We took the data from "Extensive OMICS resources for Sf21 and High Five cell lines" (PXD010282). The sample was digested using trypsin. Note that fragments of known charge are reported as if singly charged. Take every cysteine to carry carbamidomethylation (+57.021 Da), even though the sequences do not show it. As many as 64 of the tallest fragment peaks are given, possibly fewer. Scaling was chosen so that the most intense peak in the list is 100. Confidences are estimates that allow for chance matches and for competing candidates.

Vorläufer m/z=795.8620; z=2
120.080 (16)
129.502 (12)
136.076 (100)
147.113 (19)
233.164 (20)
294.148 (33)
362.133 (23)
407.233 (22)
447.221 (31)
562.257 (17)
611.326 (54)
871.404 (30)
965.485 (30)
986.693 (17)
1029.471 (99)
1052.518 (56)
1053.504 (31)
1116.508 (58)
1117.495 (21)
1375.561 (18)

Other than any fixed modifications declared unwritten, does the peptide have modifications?
Yes. Modification(s): cyclisation to pyroglutamate on the N-terminus and oxidation on M13.

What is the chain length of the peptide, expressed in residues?
It has 14 residues.

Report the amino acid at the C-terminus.
Lysine, K.

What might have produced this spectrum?
  [Gln->pyro-Glu]-QSYLSGTMEGFLM[Oxidation]K - 99%

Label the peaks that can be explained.
immonium F 120.080, immonium Y 136.076, y1 147.113, y2 294.148, b3 362.133, y3 407.233, int. EGFL 447.221, b5 562.257, y5 611.326, y7 871.404, y9 1029.471, y10 1116.508

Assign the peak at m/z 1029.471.
The m/z 1029.471 peak is y9, meaning the last 9 residues (GTMEGFLMK), charge 1+.

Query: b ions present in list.
b3 and b5.

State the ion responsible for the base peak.
Ion: immonium Y. m/z: 136.076. Corresponds to the immonium ion of tyrosine.